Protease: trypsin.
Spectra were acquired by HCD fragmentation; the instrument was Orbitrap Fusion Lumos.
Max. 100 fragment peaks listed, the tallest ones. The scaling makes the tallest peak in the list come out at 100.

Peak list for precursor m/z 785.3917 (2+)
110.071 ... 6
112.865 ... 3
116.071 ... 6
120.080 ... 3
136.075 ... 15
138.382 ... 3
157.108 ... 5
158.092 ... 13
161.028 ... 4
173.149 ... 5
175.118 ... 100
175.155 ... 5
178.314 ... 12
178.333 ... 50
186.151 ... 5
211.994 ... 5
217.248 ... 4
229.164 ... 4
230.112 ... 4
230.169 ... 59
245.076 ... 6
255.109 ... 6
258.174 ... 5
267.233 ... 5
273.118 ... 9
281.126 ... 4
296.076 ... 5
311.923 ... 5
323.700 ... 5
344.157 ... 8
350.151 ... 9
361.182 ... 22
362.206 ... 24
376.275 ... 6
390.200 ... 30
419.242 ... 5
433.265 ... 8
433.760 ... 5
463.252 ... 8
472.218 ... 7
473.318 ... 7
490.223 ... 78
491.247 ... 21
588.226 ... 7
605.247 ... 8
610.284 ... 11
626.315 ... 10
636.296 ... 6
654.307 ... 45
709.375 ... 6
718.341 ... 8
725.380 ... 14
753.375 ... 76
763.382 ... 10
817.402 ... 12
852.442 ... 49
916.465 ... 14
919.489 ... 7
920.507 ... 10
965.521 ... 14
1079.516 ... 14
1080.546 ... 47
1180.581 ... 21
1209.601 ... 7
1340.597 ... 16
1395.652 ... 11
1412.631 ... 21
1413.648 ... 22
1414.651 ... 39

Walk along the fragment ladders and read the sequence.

Precursor m/z 785.3917 at 2+ works out to 1568.769 Da neutral mass.

The y ladder begins at 19.018 (water plus a proton) and is read from the C-terminus:
y1 175.118: +156.100 = R
y ion 361.182: +186.064 = a gap consistent with W, or A + D, or E + G
y ion 490.223: +129.041 = E
y ion 605.247: +115.024 = D
y ion 718.341: +113.094 = L/I
y ion 817.402: +99.061 = V
y ion 916.465: +99.063 = V
y ion 1079.516: +163.051 = Y
y ion 1180.581: +101.065 = T
Intact peptide (MH+) less the final y ion: 389.20 = C(+57.02) with the terminal +229.16

Reading the b ions from the N-terminus, with a proton (1.007) as the start:
b1 390.200: +389.193 = C(+57.02) with the terminal +229.16
b2 491.247: +101.047 = T
b3 654.307: +163.060 = Y
b4 753.375: +99.068 = V
b5 852.442: +99.067 = V
b6 965.521: +113.079 = L/I
b7 1080.546: +115.025 = D
b8 1209.601: +129.055 = E
b10 1395.652: +186.051 = a gap consistent with A + D, or E + G
Difference between MH+ less water and the last b ion: 156.11 = R

These singly charged ions give only part of the sequence: (+229.16)-C(+57.02)TYVVLDE{186.051}R. L is written for L/I.

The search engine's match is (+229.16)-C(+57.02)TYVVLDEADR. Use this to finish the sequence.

The gap of 186.051 is AD, calculated 186.064.
The peptide's calculated mass is 1568.771 Da.

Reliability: very high, 99%
Peaks accounted for:
136.08	Imm-Y
157.11	y1-H2O
158.09	y1-NH3
175.12	y1
230.17	whole tag
245.08	internal DE
273.12	y2-NH3
344.16	y3-NH3
361.18	y3
362.21	a1
390.20	b1
463.25	a2
472.22	y4-H2O
490.22	y4
491.25	b2
588.23	y5-NH3
605.25	y5
626.32	a3
636.30	b3-H2O
654.31	b3
718.34	y6
725.38	a4
753.38	b4
817.40	y7
852.44	b5
916.47	y8
965.52	b6
1079.52	y9
1080.55	b7
1180.58	y10
1209.60	b8
1395.65	b10